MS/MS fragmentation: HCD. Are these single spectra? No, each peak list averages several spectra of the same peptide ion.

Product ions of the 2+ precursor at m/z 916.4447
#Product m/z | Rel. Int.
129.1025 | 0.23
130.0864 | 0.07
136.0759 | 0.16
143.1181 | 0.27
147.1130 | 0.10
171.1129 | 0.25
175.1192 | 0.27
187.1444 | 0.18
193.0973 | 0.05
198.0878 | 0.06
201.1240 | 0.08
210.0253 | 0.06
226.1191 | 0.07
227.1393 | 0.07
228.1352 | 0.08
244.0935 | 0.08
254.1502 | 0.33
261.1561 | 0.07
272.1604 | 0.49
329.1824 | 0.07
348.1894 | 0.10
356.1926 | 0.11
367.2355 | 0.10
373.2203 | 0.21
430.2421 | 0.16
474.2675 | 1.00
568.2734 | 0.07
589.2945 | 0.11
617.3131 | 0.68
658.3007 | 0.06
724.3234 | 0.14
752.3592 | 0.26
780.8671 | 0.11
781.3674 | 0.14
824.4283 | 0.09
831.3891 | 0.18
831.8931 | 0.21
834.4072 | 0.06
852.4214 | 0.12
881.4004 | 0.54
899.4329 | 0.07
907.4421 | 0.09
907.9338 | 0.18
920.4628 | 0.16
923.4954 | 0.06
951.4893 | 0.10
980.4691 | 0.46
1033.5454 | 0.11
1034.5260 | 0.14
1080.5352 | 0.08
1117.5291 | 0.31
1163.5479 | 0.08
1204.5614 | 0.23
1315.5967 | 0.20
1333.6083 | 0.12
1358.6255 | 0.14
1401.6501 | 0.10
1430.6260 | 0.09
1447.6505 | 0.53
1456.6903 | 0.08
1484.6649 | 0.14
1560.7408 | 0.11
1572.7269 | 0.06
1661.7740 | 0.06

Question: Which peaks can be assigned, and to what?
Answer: 175.1192 -> y1 | 373.2203 -> y3 | 474.2675 -> y4 | 589.2945 -> y5 | 752.3592 -> y6 | 881.4004 -> y7 | 980.4691 -> y8 | 1117.5291 -> y9 | 1204.5614 -> y10 | 1333.6083 -> y11 | 1447.6505 -> y12 | 724.3234 -> y12(2+) | 1560.7408 -> y13 | 780.8671 -> y13(2+) | 1661.7740 -> y14 | 831.3891 -> y14(2+) | 171.1129 -> b2 | 272.1604 -> b3 | 852.4214 -> b8 | 951.4893 -> b9 | 1080.5352 -> b10 | 1358.6255 -> b12 | 356.1926 -> y3-NH3 | 1315.5967 -> y11-H2O | 658.3007 -> y11-H2O(2+) | 1430.6260 -> y12-NH3 | 254.1502 -> b3-H2O | 367.2355 -> b4-H2O | 834.4072 -> b8-H2O | 143.1181 -> a2 | 824.4283 -> a8 | 923.4954 -> a9 | 907.4421 -> p-H2O(2+) | 907.9338 -> p-NH3(2+) | 228.1352 -> int IN | 244.0935 -> int NT[Formyl] | 329.1824 -> int TIN | 136.0759 -> imm(Y) | 781.3674 -> y13(2+)+i | 831.8931 -> y14(2+)+i

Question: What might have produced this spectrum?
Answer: {"GITINT[Formyl]SHVEYDTPTR": "very likely, 95%", "GITINTS[Formyl]HVEYDTPTR": "long shot, 5%"}

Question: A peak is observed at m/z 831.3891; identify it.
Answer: m/z 831.3891 is labelled y14(2+), which refers to the last 14 residues (TINTSHVEYDTPTR), charge 2+.

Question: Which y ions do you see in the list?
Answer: y1, y3, y4, y5, y6, y7, y8, y9, y10, y11, y12, y13 and y14.

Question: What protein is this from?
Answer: Elongation factor Tu 2 (tufB, P0CE48), residues 60 to 75; number of other genes with the same peptide: 1.